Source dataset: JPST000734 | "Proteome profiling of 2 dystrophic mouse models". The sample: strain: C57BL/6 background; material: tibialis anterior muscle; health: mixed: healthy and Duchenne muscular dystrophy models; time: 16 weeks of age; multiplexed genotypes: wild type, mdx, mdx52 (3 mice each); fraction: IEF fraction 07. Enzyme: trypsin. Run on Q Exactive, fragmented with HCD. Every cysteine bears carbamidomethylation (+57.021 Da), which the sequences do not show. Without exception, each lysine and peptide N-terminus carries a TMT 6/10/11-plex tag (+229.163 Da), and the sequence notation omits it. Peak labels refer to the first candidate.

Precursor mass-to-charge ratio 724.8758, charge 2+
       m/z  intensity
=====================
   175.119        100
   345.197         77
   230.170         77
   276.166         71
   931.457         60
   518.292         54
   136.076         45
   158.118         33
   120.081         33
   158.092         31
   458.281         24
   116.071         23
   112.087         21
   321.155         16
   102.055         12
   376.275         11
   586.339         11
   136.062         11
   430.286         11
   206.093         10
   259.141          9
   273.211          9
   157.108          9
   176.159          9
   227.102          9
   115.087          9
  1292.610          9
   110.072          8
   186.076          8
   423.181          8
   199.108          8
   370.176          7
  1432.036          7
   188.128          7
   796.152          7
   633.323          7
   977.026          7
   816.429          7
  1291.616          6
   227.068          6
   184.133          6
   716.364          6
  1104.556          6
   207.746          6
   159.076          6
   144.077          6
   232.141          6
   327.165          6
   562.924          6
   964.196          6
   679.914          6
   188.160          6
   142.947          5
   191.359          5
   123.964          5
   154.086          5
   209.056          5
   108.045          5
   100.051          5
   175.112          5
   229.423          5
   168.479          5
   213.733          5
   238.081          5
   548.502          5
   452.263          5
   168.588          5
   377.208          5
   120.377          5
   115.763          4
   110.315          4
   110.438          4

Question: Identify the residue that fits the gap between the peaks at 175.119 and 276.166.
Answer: The gap comes to 101.047. The residue that fits is threonine (T), residue mass 101.048.

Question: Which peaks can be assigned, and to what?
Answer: 175.119 y1; 276.166 y2; 518.292 y4; 633.323 y5; 1104.556 y9; 345.197 b1; 458.281 b2; 586.339 b3; 816.429 b5; 931.457 b6; 157.108 y1-H2O; 158.092 y1-NH3; 259.141 y2-NH3; 430.286 a2; 716.364 p-NH3^2; 102.055 imm. E; 112.087 imm. R-NH3; 230.170 tag ion

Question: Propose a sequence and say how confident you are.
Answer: DIQTEDIETR (prob. 99%)

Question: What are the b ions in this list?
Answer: b1, b2, b3, b5 and b6.

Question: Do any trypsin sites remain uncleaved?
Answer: Missed sites: 0.

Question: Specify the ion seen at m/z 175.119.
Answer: m/z 175.119 = y1; the last residue (R), charge 1+.